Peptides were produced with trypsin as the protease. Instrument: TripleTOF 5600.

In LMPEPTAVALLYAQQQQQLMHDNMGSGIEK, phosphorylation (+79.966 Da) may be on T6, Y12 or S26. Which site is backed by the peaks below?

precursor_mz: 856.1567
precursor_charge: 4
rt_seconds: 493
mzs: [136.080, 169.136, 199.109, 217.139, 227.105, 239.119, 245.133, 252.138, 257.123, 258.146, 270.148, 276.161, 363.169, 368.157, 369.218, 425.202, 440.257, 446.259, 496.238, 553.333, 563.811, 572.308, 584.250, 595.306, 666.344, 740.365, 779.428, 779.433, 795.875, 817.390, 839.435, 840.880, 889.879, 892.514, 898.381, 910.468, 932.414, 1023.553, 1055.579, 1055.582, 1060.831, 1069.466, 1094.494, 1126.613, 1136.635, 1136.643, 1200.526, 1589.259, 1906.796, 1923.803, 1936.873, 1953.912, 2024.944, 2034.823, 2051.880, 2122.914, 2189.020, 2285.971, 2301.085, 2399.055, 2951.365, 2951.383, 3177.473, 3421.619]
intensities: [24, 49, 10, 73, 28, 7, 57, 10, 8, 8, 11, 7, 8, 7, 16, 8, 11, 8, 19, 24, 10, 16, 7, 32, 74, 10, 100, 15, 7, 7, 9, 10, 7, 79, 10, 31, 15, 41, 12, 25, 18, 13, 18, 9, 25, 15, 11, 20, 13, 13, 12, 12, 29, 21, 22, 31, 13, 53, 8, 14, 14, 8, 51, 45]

The modification sits at S26, so the peptide is LMPEPTAVALLYAQQQQQLMHDNMGS(+79.97)GIEK. A modification at S26 accounts for y16 at 1923.803, y17 at 2051.880 and y18 at 2122.914, whereas one at Y12 does not. The modification must be on S26, not on T6, to fit b10 at 1023.553, y18 at 2122.914 and y19 at 2285.971.

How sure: very strong
Peak identities: 217.139 a2 | 245.133 b2 | 2285.971 y19 | 3177.473 y28 | 3421.619 precursor | 1023.553 b10 | 595.306 internal-PEPTAV | 2122.914 y18 | 910.468 b9 | 2024.944 y18-98 | 227.105 internal-PE | 1136.635 b11 | 553.333 internal-PTAVAL | 2051.880 y17 | 2034.823 y17-17 | 1589.259 y28^2+ | 496.238 internal-PEPTA | 1094.494 y19-98^2+ | 572.308 y6-98 | 932.414 y9-98 | 2399.055 y20 | 1069.466 y10-98 | 1906.796 y16-17 | 1923.803 y16 | 1953.912 y17-98 | 1200.526 y11-98 | 740.365 b7 | 199.109 internal-PT | 898.381 y15^2+ | 839.435 b8 | 425.202 internal-PEPT | 446.259 y4 | 258.146 y2-18 | 2951.383 y26 | 2301.085 y20-98 | 257.123 internal-QQ | 363.169 internal-YAQ | 276.161 y2 | 817.390 y8-98 | 889.879 y15-17^2+